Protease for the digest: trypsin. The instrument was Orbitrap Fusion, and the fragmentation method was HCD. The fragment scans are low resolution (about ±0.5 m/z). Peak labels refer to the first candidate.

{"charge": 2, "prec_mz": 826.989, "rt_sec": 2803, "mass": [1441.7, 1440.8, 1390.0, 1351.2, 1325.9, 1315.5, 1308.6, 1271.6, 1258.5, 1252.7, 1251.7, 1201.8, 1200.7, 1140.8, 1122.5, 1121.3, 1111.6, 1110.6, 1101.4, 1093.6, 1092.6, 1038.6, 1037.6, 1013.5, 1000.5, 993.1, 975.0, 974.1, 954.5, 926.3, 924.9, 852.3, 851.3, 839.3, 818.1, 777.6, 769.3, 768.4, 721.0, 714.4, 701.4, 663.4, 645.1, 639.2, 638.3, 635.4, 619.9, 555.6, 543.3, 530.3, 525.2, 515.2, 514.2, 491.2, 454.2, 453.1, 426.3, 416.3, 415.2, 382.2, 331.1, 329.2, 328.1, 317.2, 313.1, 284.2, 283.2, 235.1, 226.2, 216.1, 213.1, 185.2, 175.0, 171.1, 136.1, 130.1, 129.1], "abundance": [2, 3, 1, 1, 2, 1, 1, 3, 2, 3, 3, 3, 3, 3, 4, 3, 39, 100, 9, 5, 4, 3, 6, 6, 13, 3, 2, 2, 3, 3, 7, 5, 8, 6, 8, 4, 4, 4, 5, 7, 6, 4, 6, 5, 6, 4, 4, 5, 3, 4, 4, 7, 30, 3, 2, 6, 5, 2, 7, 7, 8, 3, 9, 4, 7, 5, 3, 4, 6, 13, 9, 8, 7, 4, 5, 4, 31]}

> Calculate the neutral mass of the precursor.
1651.963 Da, obtained as 2 × (m/z − 1.00728).

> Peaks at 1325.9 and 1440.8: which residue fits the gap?
Peak-to-peak difference 114.9; matches aspartate (D), residue mass 115.0.

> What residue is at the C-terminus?
Arginine, symbol R.

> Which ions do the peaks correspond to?
y1 +R (175.0), y4 +NIQ (530.3), y6 +AL (714.4), y9 +SVL (1013.5), y10 +P (1110.6), y12 +SK (1325.9), y12 2+ (663.4), y13 +D (1440.8), y13 2+ (721.0), y14 2+ +L (777.6), b2 +VL (213.1), b3 +D (328.1), b4 +S (415.2), b5 +K (543.3), y10-H2O (1092.6), y10-NH3 (1093.6), y12-NH3 (1308.6), b5-H2O (525.2), a2 (185.2), prec-H2O 2+ (818.1), y10 iso1 (1111.6), y13 iso1 (1441.7)

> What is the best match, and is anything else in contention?
#1 VLDSKPSVLALNIQR | 99%

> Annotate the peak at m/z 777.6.
Peak m/z 777.6 -> y14 2+: the last 14 residues (LDSKPSVLALNIQR), charge 2+.

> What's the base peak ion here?
m/z 1110.6 corresponds to y10, i.e. the last 10 residues (PSVLALNIQR), charge 1+.

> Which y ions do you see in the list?
y1, y4, y6, y9, y10, y12, y13 and y14.